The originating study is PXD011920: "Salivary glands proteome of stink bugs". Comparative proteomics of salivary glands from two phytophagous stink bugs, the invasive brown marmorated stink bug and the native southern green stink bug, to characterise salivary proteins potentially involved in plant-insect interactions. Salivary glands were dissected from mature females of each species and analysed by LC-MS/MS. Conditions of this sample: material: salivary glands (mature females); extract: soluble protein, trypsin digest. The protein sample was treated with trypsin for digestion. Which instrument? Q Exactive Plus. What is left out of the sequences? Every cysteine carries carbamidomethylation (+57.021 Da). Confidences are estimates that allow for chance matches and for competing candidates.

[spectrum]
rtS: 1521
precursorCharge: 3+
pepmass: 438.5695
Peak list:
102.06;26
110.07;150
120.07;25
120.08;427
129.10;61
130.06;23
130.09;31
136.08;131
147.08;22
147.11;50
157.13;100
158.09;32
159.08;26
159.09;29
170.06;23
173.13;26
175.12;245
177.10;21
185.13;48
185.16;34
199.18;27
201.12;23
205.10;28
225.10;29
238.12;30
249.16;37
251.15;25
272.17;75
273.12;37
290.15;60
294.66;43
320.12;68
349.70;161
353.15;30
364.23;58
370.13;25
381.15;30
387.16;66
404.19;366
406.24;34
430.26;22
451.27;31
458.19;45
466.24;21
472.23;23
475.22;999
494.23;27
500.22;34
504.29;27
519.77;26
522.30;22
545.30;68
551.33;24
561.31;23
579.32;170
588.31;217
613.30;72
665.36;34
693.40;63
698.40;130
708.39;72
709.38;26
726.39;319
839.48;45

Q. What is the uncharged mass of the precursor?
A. 1312.687 Da, which is the difference m/z − 1.00728 multiplied by 3.

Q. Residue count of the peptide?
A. The peptide is 12 residues long.

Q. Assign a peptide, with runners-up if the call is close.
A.
1) LLHSAGFLANDR (0.99)

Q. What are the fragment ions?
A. 475.22 y_4 | 120.08 Imm-F | 404.19 y_3 | 726.39 b_7 | 175.12 y_1 | 588.31 y_5 | 579.32 b_6 | 110.07 Imm-H | 698.40 a_7 | 157.13 internal LA-28 | 708.39 b_7-18 | 387.16 y_3-17 | 290.15 y_2 | 364.23 b_3 | 185.13 internal LA | 839.48 b_8 | 294.66 y_5^2+ | 273.12 y_2-17 | 158.09 y_1-17 | 451.27 b_4 | 353.15 internal HSAG | 238.12 y_4^2+ | 225.10 internal HS | 205.10 internal GF | 199.18 a_2 | 504.29 b_5-18 | 159.08 internal SA | 251.15 internal LH | 551.33 a_6 | 561.31 b_6-18 | 522.30 b_5 | 177.10 internal GF-28

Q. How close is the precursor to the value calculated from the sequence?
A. From the calculated m/z, 438.5702, an error of -1.6 ppm follows.

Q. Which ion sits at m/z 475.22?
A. The m/z 475.22 peak is y_4, meaning the last 4 residues (ANDR), charge 1+.

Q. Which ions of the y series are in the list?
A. y1, y2, y3, y4 and y5.

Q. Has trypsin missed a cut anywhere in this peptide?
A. No site was missed.